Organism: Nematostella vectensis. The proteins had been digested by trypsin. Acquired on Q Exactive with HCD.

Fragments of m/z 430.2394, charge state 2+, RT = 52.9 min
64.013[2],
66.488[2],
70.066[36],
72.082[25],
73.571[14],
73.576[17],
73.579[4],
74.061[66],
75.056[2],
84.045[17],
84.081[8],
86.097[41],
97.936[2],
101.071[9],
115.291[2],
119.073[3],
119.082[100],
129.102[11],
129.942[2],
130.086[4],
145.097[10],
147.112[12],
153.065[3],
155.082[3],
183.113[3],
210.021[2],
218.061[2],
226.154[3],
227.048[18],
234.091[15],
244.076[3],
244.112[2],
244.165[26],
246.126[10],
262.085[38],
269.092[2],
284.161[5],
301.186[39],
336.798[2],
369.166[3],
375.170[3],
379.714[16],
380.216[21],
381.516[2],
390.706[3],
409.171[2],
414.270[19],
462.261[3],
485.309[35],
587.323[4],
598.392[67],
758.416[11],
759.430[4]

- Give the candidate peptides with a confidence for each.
  TC(+57.02)LALGPK
How sure: 99%

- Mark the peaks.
  y1 147.112 | y2 244.165 | y3 301.186 | y4 414.270 | y5 485.309 | y6 598.392 | y7 758.416 | y7++ 379.714 | b2 262.085 | b3 375.170 | y1-H2O 129.102 | y1-NH3 130.086 | y2-H2O 226.154 | y3-NH3 284.161 | b2-H2O 244.076 | a1 74.061 | a2 234.091 | int. GP 155.082 | immonium P 70.066 | immonium K-NH3 84.081 | immonium L/I 86.097

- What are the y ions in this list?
  y1, y2, y3, y4, y5, y6 and y7.

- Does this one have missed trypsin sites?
  None.